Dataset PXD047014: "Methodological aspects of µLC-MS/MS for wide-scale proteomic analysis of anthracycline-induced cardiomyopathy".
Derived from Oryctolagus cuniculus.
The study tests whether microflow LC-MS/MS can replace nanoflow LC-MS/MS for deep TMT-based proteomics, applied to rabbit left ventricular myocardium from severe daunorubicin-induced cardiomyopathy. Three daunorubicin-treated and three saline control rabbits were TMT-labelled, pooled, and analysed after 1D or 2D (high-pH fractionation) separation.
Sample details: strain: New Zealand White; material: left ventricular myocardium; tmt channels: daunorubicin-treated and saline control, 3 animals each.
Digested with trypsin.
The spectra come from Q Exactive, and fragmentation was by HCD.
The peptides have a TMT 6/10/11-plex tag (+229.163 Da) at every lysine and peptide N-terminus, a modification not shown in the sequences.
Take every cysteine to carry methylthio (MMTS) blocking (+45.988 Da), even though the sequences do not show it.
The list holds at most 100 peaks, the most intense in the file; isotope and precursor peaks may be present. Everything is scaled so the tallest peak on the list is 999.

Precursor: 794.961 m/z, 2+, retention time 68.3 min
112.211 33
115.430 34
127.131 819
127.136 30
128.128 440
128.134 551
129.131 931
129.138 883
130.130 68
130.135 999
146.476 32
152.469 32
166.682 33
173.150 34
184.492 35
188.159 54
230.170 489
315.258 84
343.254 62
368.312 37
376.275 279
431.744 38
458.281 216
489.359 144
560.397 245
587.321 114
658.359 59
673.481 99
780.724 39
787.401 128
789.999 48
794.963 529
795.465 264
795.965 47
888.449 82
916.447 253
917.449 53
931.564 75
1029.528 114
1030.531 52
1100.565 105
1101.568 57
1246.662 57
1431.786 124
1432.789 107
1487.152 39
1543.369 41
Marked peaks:
376.275	y1
489.359	y2
560.397	y3
673.481	y4
931.564	y6
1246.662	y9
343.254	b1
458.281	b2
587.321	b3
658.359	b4
787.401	b5
916.447	b6
1029.528	b7
1100.565	b8
315.258	a1
888.449	a6
794.963	parent^2
230.170	tag ion
127.131	reporter ion
127.136	reporter ion
128.128	reporter ion
128.134	reporter ion
129.131	reporter ion
129.138	reporter ion
130.130	reporter ion
130.135	reporter ion
795.465	parent^2 13C
795.965	parent^2 13C2
917.449	b6 13C
1030.531	b7 13C
1101.568	b8 13C
Best match: LDEAEQ(deam)LALK (prob. 0.50) or LDEAEQ(deam)IALK (prob. 0.50)
Leucine and isoleucine cannot be told apart here.
Measured neutral mass: 1587.907 Da